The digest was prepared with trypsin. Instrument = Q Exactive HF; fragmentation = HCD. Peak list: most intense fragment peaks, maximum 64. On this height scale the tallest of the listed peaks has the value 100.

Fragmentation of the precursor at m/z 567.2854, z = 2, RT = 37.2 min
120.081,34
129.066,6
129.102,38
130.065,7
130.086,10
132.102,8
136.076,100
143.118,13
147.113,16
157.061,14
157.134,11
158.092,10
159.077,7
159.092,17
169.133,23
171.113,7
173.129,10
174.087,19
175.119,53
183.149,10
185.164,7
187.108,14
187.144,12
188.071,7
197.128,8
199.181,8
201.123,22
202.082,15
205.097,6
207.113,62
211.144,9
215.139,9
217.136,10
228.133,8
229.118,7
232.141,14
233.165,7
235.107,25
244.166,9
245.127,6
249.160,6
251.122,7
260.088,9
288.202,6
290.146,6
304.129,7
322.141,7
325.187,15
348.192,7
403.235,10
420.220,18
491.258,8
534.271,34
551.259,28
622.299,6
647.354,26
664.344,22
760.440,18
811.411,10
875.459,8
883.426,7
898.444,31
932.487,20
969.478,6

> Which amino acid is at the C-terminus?
Arginine, R.

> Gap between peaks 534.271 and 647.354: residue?
The gap comes to 113.083. The residue that fits is leucine or isoleucine (L/I), residue mass 113.084.

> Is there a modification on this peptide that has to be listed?
None to report.

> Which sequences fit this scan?
NSGDLLMIDR, probability 99%

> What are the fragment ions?
y1+	175.119
y2+	290.146
y4+	534.271
y5+	647.354
y6+	760.440
y7+	875.459
y8+	932.487
b2+	202.082
y1-NH3+	158.092
a2+	174.087
int. SGD	260.088

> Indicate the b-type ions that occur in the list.
b2.